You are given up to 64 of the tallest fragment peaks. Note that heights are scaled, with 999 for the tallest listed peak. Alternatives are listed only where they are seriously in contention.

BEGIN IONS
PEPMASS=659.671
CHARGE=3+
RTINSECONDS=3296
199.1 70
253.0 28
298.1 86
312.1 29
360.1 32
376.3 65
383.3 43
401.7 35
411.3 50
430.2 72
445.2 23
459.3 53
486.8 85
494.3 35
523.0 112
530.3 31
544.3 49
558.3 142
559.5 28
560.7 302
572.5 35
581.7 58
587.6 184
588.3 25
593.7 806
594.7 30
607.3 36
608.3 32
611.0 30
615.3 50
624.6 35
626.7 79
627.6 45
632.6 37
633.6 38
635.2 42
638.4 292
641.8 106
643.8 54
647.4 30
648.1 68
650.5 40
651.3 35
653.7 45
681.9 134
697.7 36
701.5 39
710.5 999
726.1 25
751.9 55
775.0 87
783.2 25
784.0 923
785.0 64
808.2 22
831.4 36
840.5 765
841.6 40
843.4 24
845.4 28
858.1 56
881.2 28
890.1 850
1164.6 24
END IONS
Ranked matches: {"VVVLM(ox)GSTSDLGHC(cam)EK(tmt)": "confident"}
Modifications: oxidation on M5, carbamidomethylation on C14 and a TMT 6/10/11-plex tag on K16; Chemical formula: C80[13C]4H142N21[15N]O28S2; Calculated monoisotopic mass: 1975.9910 Da; Share of listed intensity explained: 79%; Cleavages seen: 9 of 15; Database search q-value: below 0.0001; Protein match: Bifunctional phosphoribosylaminoimidazole carboxylase/phosphoribosylaminoimidazole succinocarboxamide synthetase (PAICS, P22234); Protein's organism: Homo sapiens
Fragment assignments: [(199.1, "b2"), (298.1, "b3"), (376.3, "y1"), (383.3, "a4"), (411.3, "b4"), (430.2, "y5++"), (486.8, "y6++"), (523.0, "y12+++"), (530.3, "a5"), (558.3, "b5"), (560.7, "y13+++"), (587.6, "y8++ or y14-H2O+++"), (593.7, "y14+++"), (615.3, "b6"), (638.4, "y9++"), (647.4, "y3-H2O"), (681.9, "y10++"), (710.5, "y11++"), (775.0, "y12-H2O++"), (784.0, "y12++"), (840.5, "y13++"), (890.1, "y14++")]

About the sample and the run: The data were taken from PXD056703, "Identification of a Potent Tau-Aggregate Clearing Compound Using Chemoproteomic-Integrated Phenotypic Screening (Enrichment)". Species sampled: Homo sapiens. Sample conditions: strain: SH-SY5Y; material: cell lysate; extract: streptavidin enrichment of probe-labelled proteins. Protein cleavage by trypsin. Spectra were recorded on Orbitrap Fusion Lumos using CID fragmentation. Fragment m/z values are accurate only to about 0.5.